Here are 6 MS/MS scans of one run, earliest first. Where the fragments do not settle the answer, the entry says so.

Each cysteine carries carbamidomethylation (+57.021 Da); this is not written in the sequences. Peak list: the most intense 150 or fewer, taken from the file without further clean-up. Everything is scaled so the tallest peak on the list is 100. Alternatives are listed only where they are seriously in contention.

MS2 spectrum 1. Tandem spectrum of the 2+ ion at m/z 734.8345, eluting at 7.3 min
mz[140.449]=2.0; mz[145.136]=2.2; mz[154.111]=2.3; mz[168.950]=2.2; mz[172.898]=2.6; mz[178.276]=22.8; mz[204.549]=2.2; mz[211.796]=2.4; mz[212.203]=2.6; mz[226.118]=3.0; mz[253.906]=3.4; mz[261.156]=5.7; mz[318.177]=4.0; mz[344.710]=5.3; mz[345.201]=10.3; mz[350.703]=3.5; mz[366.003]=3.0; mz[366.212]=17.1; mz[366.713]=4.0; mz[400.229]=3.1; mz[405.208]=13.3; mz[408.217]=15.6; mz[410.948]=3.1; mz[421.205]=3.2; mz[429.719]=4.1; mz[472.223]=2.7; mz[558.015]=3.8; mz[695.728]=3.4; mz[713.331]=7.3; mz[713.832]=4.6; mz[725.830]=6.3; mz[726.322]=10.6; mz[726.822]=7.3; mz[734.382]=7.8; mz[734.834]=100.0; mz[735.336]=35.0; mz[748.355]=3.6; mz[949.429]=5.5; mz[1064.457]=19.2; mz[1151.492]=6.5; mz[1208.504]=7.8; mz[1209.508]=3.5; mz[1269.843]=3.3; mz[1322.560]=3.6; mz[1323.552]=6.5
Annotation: precursor 2+ (734.83) | precursor 2+ isotope (735.34) | b10 (1064.46) | y4 (405.21) | precursor-NH3 2+ (726.32) | b12 (1208.50) | precursor-NH3 2+ isotope (726.82) | b11 (1151.49) | precursor-H2O 2+ (725.83) | y2 (261.16) | b9 (949.43) | y3 (318.18) | b13 (1322.56) | b7 (748.36) | b12 isotope (1209.51) | b3 (400.23)
Candidate sequences:
1. [+43.0058]-SRLSSSSSNDSGNK	0.80

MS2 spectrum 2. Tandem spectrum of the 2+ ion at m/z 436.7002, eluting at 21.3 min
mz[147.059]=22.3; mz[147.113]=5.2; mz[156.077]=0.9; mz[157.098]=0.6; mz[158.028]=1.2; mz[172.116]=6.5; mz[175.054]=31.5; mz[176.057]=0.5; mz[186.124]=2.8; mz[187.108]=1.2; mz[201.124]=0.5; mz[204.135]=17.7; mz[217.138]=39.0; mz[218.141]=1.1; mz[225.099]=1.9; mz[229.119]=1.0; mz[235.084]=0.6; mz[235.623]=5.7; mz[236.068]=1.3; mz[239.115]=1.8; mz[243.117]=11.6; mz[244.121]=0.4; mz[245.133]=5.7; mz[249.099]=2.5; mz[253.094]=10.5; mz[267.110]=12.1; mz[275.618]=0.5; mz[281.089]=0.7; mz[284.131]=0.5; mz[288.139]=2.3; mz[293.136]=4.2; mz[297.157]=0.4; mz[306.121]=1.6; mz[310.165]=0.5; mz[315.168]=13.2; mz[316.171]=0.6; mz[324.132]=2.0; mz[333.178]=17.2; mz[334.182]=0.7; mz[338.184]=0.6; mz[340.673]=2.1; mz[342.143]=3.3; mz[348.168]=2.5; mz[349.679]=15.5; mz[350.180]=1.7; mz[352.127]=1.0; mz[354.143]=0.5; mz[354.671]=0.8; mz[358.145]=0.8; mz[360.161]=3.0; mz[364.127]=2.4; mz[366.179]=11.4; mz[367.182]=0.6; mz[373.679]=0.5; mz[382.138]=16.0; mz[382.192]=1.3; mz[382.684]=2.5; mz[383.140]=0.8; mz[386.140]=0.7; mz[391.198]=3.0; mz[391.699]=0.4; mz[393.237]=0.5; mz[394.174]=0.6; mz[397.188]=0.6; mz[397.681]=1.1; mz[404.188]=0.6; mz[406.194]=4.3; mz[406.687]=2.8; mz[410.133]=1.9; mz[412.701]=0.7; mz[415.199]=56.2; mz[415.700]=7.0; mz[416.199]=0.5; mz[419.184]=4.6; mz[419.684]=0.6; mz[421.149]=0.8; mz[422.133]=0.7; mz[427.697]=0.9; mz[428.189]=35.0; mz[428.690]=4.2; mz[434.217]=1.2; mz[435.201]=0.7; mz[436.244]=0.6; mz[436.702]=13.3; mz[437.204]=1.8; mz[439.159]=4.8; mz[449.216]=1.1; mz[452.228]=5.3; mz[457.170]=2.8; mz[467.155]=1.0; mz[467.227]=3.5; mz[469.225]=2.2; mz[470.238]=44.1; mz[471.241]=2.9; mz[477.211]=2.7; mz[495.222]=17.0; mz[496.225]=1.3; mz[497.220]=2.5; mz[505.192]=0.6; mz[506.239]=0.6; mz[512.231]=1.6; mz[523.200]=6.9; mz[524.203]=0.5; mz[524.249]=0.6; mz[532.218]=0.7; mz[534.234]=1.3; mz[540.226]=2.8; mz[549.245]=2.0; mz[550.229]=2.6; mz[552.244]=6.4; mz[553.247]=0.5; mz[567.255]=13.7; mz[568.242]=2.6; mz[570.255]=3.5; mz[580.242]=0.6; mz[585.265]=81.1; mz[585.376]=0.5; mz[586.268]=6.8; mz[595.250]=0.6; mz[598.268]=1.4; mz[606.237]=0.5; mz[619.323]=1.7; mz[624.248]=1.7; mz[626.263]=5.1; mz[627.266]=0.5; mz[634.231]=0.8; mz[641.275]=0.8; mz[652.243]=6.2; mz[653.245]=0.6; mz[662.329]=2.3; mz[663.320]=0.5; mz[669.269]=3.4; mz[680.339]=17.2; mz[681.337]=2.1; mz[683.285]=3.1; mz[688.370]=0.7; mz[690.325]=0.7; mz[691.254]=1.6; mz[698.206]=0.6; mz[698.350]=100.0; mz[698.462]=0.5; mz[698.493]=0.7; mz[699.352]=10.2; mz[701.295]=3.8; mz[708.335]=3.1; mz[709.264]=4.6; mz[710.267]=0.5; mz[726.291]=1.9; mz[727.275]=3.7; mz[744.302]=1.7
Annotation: y6 (698.35) | y5 (585.27) | y4 (470.24) | precursor-NH3 2+ (428.19) | b1 (175.05) | a1 (147.06) | y2 (204.14) | y3 (333.18) | y6-H2O (680.34) | internal LDHE (495.22) | internal DHE (382.14) | y6 2+ (349.68) | y5-H2O (567.26) | precursor 2+ (436.70) | y3-H2O (315.17) | internal HE (267.11) | internal LDH (366.18) | internal DH (253.09) | y6 isotope (699.35) | y5 isotope (586.27) | y4 2+ (235.62) | y4-H2O (452.23) | y1 (147.11) | internal DHEG (439.16) | precursor-NH3 2+ isotope (428.69) | y5 2+ (293.14) | b5 (669.27) | y4 isotope (471.24) | b4 (540.23) | y2-H2O (186.12) | y5-NH3 (568.24) | internal HE-H2O (249.10) | internal DHE-H2O (364.13) | b2 (288.14) | y6-H2O isotope (681.34) | y6-H2O 2+ (340.67) | internal HEG (324.13) | b6 (726.29) | internal DH-CO (225.10) | internal HE-CO (239.12) | precursor 2+ isotope (437.20) | y6 2+ isotope (350.18) | internal HEG-H2O (306.12) | a4 (512.23) | internal LDHE isotope (496.23) | y2-NH3 (187.11) | internal LD (229.12) | precursor-H2O 2+ (427.70) | internal DHE isotope (383.14) | a5 (641.28) | y3 isotope (334.18) | internal LDH isotope (367.18) | y3-H2O isotope (316.17) | b1 isotope (176.06) | internal LD-CO (201.12) | y5-H2O 2+ (284.13)
Candidate sequences:
1. [+43.0058]-MLDHEGK	0.90
Chemical formula: C35H57N11O13S
Error: +0.1 ppm
Bond coverage: 6 of 6
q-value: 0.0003

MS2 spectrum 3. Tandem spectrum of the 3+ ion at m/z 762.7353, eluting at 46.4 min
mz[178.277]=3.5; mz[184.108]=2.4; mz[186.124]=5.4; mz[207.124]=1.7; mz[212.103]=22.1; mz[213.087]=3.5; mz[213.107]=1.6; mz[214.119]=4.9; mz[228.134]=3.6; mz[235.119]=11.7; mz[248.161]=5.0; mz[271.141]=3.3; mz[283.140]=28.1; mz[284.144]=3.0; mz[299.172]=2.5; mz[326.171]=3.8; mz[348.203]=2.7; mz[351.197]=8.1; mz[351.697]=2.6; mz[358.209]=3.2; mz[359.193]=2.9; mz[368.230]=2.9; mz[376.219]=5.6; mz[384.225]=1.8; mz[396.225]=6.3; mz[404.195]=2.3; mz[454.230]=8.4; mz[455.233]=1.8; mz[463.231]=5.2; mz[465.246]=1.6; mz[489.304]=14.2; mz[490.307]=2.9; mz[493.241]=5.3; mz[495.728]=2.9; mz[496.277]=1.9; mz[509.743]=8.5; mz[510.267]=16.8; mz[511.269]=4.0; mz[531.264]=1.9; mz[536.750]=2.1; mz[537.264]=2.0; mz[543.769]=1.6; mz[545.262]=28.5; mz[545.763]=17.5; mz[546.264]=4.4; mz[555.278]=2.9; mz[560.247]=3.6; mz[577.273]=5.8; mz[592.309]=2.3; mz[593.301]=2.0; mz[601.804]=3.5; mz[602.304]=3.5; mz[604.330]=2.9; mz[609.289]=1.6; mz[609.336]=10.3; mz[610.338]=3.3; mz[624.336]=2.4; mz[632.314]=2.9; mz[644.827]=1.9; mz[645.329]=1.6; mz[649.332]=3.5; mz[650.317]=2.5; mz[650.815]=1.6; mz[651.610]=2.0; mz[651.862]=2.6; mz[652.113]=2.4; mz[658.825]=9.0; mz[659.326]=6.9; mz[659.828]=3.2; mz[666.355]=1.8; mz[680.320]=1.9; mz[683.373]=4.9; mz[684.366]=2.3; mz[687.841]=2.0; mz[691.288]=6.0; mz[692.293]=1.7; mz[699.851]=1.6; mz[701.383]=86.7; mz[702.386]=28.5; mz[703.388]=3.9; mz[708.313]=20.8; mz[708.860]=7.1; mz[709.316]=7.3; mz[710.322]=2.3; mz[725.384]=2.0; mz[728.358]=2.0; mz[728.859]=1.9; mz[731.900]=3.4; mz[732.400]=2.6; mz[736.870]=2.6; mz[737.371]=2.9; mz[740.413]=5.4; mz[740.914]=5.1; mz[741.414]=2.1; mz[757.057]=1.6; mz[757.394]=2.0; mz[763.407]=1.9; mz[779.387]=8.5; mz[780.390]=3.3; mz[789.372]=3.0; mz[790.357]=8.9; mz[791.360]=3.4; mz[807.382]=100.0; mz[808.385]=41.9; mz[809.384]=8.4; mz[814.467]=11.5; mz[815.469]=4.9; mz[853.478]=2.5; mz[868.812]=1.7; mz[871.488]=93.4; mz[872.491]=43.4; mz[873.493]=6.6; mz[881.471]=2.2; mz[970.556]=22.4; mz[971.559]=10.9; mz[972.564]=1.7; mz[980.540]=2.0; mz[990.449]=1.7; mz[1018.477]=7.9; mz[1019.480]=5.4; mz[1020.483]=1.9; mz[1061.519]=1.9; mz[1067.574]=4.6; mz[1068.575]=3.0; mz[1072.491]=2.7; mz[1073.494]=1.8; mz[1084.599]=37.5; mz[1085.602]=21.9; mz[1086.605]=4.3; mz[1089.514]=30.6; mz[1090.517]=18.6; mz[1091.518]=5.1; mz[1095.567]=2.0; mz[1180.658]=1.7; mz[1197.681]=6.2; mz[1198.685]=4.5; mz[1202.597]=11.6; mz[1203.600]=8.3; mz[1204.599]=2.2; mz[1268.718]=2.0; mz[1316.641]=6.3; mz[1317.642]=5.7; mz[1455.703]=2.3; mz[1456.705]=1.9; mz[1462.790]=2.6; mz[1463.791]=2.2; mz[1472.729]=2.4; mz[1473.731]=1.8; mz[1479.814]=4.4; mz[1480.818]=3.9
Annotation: b7 (807.38) | y8 (871.49) | y6 (701.38) | y8 isotope (872.49) | b7 isotope (808.39) | y10 (1084.60) | b10 (1089.51) | b10 2+ (545.26) | y6 isotope (702.39) | internal PNA (283.14) | y9 (970.56) | internal PN (212.10) | y10 isotope (1085.60) | b6 (708.31) | b10 isotope (1090.52) | b10 2+ isotope (545.76) | internal PNALN (510.27) | y4 (489.30) | b2 (235.12) | b11 (1202.60) | y7 (814.47) | y9 isotope (971.56) | internal PNALNV (609.34) | b12 2+ (658.83) | b7-NH3 (790.36) | b9 2+ (509.74) | a7 (779.39) | internal PDLQ (454.23) | b7 2nd isotope (809.38) | b11 isotope (1203.60) | y6 2+ (351.20) | b9 (1018.48) | b6 isotope (709.32) | b12 2+ isotope (659.33) | y8 2nd isotope (873.49) | internal PNAL (396.23) | b12 (1316.64) | y11 (1197.68) | b6-NH3 (691.29) | b5 (577.27) | b12 isotope (1317.64) | y3 (376.22) | y14 2+ (740.41) | b9 isotope (1019.48) | internal NV-CO (186.12) | b4 (463.23) | b10 2nd isotope (1091.52) | y14 2+ isotope (740.91) | y2 (248.16) | internal NV (214.12) | y6-H2O (683.37) | y7 isotope (815.47) | y10-NH3 (1067.57) | y11 isotope (1198.69) | y14 (1479.81) | b10 2+ 2nd isotope (546.26) | y10 2nd isotope (1086.61) | internal PNALN isotope (511.27) | y6 2nd isotope (703.39) | y14 isotope (1480.82) | internal LPD (326.17) | internal LN (228.13) | b5-NH3 (560.25) | b11 2+ (601.80) | internal PD (213.09) | b11 2+ isotope (602.30) | b7-NH3 isotope (791.36) | y14-NH3 2+ (731.90) | internal PNALNV isotope (610.34) | a7 isotope (780.39) | internal NVG (271.14) | b12 2+ 2nd isotope (659.83) | y3-H2O (358.21) | b7-H2O (789.37) | internal PNA isotope (284.14) | y10-NH3 isotope (1068.58) | y4 isotope (490.31) | y3-NH3 (359.19) | b14 2+ isotope (737.37) | internal PDLQT (555.28) | y5 (604.33) | b10-NH3 (1072.49) | b3 (348.20) | y6 2+ isotope (351.70) | b14 2+ (736.87) | y14-NH3 (1462.79) | y14-NH3 2+ isotope (732.40) | y8-H2O (853.48) | internal NAL (299.17) | b12-NH3 2+ (650.32) | b14 (1472.73) | internal PN-CO (184.11) | b6 2nd isotope (710.32) | b7 2+ (404.20) | b14-NH3 (1455.70) | b11 2nd isotope (1204.60) | y14-NH3 isotope (1463.79) | y14 2+ 2nd isotope (741.41) | b10-NH3 2+ (536.75) | b14-NH3 2+ (728.36) | y12 (1268.72) | precursor-NH3 3+ isotope (757.39) | b14-NH3 2+ isotope (728.86) | a10 (1061.52) | b9 2nd isotope (1020.48) | a6 (680.32) | b14-NH3 isotope (1456.71) | internal LNVG (384.23) | internal PDLQ isotope (455.23) | b14 isotope (1473.73) | b10-NH3 isotope (1073.49) | a2 (207.12) | y9 2nd isotope (972.56) | y11-NH3 (1180.66) | b6-NH3 isotope (692.29) | internal PN isotope (213.11) | b13-NH3 2+ (699.85) | precursor-NH3 3+ (757.06) | b12-NH3 2+ isotope (650.82)
Candidate sequences:
1. PHLDNMVPNALNVGLPDLQTK	0.99
Chemical formula: C100H164N28O31S
Error: +0.1 ppm
Bond coverage: 17 of 20
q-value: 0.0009

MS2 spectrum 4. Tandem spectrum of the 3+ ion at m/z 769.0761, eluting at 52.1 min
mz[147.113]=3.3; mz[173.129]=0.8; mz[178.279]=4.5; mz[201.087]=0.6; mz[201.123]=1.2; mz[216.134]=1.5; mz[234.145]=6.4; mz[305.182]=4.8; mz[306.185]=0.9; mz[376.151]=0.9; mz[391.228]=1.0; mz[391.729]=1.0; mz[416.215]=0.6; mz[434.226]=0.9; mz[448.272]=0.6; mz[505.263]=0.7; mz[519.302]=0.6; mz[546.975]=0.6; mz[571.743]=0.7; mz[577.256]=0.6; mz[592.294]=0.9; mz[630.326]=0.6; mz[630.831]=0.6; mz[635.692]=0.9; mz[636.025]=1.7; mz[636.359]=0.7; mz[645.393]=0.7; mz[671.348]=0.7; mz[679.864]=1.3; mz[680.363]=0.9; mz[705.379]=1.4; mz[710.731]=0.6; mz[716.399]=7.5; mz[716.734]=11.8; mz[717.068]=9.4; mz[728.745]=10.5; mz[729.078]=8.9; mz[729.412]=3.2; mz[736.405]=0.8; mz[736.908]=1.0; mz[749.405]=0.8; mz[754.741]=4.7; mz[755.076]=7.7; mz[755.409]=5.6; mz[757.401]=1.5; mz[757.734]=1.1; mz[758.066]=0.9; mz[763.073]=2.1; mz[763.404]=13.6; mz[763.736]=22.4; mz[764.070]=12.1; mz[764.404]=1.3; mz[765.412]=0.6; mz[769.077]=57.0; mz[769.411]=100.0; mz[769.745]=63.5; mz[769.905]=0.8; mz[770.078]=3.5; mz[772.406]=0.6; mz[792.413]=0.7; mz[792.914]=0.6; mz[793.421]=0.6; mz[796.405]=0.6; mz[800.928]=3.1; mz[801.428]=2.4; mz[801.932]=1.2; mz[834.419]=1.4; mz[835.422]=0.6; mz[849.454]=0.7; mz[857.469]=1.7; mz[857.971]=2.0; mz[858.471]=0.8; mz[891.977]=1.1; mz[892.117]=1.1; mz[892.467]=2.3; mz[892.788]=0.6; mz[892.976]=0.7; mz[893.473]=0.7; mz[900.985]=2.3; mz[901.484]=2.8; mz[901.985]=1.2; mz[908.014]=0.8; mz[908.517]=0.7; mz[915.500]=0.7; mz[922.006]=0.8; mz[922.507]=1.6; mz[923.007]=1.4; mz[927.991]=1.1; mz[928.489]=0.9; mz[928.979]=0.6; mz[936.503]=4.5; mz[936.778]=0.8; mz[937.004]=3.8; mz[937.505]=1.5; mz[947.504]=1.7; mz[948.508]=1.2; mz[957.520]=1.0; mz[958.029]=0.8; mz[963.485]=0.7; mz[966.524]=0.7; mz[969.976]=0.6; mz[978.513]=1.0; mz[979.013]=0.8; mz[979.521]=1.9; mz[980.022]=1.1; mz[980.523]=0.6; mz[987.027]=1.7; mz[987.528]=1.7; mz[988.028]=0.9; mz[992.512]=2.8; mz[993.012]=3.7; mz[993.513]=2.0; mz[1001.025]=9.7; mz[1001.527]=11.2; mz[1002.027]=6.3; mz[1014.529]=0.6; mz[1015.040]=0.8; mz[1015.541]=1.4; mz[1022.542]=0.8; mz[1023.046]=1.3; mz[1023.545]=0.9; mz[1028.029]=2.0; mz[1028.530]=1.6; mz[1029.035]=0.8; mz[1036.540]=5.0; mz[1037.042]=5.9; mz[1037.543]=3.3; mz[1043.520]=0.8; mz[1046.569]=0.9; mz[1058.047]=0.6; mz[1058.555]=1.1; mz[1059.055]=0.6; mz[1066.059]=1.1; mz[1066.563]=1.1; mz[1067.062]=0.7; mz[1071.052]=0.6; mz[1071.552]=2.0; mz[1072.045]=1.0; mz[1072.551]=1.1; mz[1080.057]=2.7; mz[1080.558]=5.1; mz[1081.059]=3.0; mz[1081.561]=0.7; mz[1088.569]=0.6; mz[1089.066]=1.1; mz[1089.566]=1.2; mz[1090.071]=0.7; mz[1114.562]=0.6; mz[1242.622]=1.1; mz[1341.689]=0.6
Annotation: no ion series assigned
Candidate sequences: unassigned

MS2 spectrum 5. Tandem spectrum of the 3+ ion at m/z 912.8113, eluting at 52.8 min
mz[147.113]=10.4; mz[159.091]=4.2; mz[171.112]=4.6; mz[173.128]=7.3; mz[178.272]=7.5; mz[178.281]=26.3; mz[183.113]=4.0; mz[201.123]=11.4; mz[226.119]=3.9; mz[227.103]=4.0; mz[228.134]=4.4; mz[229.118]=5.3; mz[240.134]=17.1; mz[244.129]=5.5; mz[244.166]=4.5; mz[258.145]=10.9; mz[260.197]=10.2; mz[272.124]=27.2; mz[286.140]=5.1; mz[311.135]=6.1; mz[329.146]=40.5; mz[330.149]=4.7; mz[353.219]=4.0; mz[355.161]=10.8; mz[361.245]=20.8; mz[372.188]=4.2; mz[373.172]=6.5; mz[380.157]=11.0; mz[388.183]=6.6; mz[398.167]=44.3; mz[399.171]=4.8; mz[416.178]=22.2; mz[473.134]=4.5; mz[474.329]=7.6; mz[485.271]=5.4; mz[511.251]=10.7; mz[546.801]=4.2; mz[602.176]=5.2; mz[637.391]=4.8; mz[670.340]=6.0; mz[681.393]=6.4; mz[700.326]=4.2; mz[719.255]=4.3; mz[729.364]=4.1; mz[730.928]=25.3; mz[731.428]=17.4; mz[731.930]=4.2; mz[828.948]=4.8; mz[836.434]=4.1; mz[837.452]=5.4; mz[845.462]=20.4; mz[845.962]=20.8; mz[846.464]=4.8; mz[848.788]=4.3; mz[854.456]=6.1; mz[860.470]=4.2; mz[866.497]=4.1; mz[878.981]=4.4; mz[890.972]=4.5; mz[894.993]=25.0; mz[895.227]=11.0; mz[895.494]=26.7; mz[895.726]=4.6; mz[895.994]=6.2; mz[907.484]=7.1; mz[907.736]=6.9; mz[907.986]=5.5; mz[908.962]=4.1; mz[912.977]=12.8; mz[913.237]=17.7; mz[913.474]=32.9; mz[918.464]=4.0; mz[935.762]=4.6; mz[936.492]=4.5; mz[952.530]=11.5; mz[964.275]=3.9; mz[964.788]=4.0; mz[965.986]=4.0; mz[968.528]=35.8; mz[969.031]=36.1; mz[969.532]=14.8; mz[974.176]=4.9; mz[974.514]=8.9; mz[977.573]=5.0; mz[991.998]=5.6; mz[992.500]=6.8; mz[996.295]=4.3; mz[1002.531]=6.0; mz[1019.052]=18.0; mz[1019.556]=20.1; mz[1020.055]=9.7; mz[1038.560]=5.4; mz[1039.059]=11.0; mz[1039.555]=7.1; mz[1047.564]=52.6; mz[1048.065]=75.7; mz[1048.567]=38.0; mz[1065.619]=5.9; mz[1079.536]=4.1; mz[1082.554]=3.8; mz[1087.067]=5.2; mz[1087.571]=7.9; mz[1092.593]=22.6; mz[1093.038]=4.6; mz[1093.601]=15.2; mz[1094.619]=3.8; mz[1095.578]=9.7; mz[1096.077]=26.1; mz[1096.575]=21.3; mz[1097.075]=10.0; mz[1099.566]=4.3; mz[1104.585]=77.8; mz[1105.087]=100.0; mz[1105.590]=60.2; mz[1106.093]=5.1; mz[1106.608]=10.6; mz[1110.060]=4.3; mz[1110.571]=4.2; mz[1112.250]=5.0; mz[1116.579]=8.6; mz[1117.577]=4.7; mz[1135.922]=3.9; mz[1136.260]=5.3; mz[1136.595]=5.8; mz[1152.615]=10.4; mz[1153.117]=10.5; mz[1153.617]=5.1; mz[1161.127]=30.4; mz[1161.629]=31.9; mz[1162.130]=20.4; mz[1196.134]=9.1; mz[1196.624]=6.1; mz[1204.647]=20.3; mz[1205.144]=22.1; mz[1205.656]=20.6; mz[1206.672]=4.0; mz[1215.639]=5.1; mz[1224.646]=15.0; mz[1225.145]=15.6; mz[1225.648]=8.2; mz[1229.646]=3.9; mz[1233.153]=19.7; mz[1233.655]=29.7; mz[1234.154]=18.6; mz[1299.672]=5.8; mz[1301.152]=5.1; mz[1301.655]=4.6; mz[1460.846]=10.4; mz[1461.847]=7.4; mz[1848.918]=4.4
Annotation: y19 2+ isotope (1105.09) | y19 2+ (1104.59) | y18 2+ isotope (1048.07) | y19 2+ 2nd isotope (1105.59) | y18 2+ (1047.56) | b4-H2O (398.17) | b3 (329.15) | y18 2+ 2nd isotope (1048.57) | y16 2+ isotope (969.03) | y16 2+ (968.53) | y20 2+ isotope (1161.63) | y20 2+ (1161.13) | y22 2+ isotope (1233.66) | b2 (272.12) | y15 2+ isotope (895.49) | y19-NH3 2+ (1096.08) | y12 2+ (730.93) | y15 2+ (894.99) | y9 (1092.59) | b4 (416.18) | y21 2+ isotope (1205.14) | y19-NH3 2+ isotope (1096.58) | y3 (361.25) | y14 2+ isotope (845.96) | y20 2+ 2nd isotope (1162.13) | y14 2+ (845.46) | y21 2+ (1204.65) | y17 2+ isotope (1019.56) | y22 2+ (1233.15) | y22 2+ 2nd isotope (1234.15) | y17 2+ (1019.05) | y12 2+ isotope (731.43) | internal LGS-H2O (240.13) | y22-NH3 2+ isotope (1225.15) | y9 isotope (1093.60) | y22-NH3 2+ (1224.65) | y16 2+ 2nd isotope (969.53) | internal SL (201.12) | y18-NH3 2+ (1039.06) | internal LGS (258.15) | internal PEQ (355.16) | b5-H2O (511.25) | y20-NH3 2+ isotope (1153.12) | y1 (147.11) | y12 (1460.85) | y20-NH3 2+ (1152.62) | y2 (260.20) | y19-NH3 2+ 2nd isotope (1097.08) | y19-H2O 2+ (1095.58) | y17 2+ 2nd isotope (1020.06) | y21-NH3 2+ (1196.13) | y22-NH3 2+ 2nd isotope (1225.65) | y4 (474.33) | y12 isotope (1461.85) | internal SL-CO (173.13) | y18-NH3 2+ isotope (1039.56) | a4 (388.18) | y11 2+ (681.39) | y15 2+ 2nd isotope (895.99) | b3-H2O (311.14) | a2 (244.13) | y18-H2O 2+ (1038.56) | y19 2+ 3rd isotope (1106.09) | y20-NH3 2+ 2nd isotope (1153.62) | y5 (637.39) | b4-H2O isotope (399.17) | y14 2+ 2nd isotope (846.46) | b3 isotope (330.15) | internal LG (171.11) | internal LN (228.13) | b7 (700.33) | y9 2+ (546.80) | y12 2+ 2nd isotope (731.93) | internal GSLN (372.19) | y7 (866.50) | internal SL-H2O (183.11) | internal PE (227.10)
Candidate sequences:
1. [+43.0058]-DLGSLNGTFVNDVRIPEQTYITLK	0.85
Chemical formula: C121H194N32O40
Error: -0.3 ppm
Bond coverage: 18 of 23
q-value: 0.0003

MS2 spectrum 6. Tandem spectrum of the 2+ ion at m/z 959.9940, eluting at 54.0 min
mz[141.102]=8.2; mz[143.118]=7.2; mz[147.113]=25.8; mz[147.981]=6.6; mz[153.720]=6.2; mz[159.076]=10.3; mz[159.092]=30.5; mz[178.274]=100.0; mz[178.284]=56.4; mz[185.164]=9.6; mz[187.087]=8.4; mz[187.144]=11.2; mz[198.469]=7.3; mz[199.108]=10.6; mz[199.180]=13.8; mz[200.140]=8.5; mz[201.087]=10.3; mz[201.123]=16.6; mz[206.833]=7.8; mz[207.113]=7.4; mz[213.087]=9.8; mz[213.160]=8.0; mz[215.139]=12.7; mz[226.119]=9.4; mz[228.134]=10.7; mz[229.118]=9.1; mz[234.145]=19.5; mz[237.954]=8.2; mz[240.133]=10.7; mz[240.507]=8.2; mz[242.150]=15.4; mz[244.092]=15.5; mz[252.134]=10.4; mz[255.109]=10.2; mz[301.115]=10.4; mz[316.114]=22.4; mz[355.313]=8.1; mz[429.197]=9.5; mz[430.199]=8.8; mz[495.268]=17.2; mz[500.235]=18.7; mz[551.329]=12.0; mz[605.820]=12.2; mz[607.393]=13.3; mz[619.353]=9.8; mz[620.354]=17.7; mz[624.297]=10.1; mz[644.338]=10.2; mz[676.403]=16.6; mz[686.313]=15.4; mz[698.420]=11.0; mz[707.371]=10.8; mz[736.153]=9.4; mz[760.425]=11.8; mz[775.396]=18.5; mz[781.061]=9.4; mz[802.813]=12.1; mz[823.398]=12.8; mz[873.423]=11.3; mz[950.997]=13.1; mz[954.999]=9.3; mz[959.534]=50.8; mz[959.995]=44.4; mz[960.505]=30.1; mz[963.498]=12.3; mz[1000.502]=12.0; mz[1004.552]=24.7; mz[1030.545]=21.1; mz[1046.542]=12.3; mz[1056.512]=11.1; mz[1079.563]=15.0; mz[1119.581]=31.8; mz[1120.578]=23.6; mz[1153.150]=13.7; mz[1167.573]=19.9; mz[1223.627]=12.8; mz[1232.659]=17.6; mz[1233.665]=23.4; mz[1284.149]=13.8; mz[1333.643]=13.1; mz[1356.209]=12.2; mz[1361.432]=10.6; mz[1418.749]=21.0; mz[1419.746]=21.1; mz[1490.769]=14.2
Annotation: y10 (1119.58) | imm. W (159.09) | y1 (147.11) | y9 (1004.55) | y10 isotope (1120.58) | y11 isotope (1233.67) | b3 (316.11) | y12 isotope (1419.75) | y12 (1418.75) | y2 (234.15) | b5 (500.24) | y5 (620.35) | y11 (1232.66) | b6 (686.31) | a2 (159.08) | b4 (429.20)
Candidate sequences:
1. DAELAWIDGVLDMRVSK via the M+1 peak	0.99
Chemical formula: C84H136N22O27S
Bond coverage: 9 of 16
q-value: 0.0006

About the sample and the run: Species listed for the study: Homo sapiens and Mus musculus. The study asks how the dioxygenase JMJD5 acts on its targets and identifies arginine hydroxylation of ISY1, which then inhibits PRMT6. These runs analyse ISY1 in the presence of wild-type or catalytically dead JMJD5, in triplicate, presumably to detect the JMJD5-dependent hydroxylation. Digestion protease: trypsin. Instrument and fragmentation method: Orbitrap Fusion Lumos, HCD.